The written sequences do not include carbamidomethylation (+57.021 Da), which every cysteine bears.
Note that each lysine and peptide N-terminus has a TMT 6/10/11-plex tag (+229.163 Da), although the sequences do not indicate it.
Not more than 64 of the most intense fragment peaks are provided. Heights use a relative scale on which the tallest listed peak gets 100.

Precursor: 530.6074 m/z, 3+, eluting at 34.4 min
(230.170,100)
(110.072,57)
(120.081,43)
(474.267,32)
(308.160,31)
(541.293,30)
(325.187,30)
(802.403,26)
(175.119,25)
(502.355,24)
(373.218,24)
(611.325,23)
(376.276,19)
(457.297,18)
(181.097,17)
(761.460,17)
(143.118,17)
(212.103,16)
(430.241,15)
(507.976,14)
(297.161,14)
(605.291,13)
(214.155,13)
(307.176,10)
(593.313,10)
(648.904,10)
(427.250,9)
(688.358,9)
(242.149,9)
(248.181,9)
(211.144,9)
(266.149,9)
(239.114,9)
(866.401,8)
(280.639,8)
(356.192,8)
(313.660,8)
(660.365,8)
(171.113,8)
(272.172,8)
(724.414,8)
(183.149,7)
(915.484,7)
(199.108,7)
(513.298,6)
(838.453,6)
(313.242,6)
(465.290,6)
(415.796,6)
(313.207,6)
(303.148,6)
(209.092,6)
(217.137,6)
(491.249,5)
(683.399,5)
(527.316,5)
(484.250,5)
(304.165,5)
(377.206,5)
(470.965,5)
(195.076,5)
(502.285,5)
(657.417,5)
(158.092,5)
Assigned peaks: 110.072: Imm-H, 120.081: Imm-F, 158.092: y1-NH3, 175.119: y1, 230.170: tag ion, 297.161: y5-H2O++, 356.192: y3-NH3, 373.218: y3, 377.206: b1, 427.250: b2-CH4SO, 474.267: y4, 491.249: b2, 541.293: b3-CH4SO, 593.313: y5-H2O, 605.291: b3, 611.325: y5, 688.358: b4-CH4SO, 724.414: y6, 802.403: b5-CH4SO, 838.453: y7, 866.401: b5, 915.484: b6-CH4SO
Best match: M[Oxidation]NNFNLHTPTR
How sure: 0.99
Other candidates: -
PTMs: oxidation on M1; Elemental formula: C65[13C]4H109N20[15N]O20S; Monoisotopic mass: 1588.7983 Da; Precursor mass error: +1.3 ppm; Intensity explained: 52%; Backbone bonds with an ion: 9 of 10

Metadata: The digesting enzyme was trypsin.